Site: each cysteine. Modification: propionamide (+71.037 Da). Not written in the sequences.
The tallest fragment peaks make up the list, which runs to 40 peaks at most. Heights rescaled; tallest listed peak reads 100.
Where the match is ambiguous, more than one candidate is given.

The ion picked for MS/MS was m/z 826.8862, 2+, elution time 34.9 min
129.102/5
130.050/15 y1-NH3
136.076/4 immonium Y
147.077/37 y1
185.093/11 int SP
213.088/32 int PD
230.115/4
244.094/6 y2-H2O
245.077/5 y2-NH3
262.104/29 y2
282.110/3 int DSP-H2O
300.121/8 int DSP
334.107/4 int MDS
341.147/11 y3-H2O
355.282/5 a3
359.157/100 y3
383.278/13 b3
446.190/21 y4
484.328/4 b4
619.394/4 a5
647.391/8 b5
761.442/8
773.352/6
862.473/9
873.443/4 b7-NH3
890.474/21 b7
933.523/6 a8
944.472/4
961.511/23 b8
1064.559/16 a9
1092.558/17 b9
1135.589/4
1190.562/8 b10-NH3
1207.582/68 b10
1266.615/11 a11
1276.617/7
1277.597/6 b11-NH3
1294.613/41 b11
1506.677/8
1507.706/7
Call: RIITYNEAMDSPDQ (prob. 99%)
Modifications: none
Chemical formula: C69H109N19O26S
Monoisotopic mass: 1651.7512 Da
Organism: Homo sapiens
Order not shown by the fragments: R1-I3, N6-E7

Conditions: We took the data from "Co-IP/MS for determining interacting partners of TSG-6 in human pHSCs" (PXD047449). The sample originates from Homo sapiens. Conditions of this sample: material: primary hepatic stellate cells; treatment: vehicle (PBS); time: 1 h; extract: anti-His tag co-immunoprecipitation. Protease used: trypsin. Mass spectrometer Orbitrap Fusion, fragmentation HCD.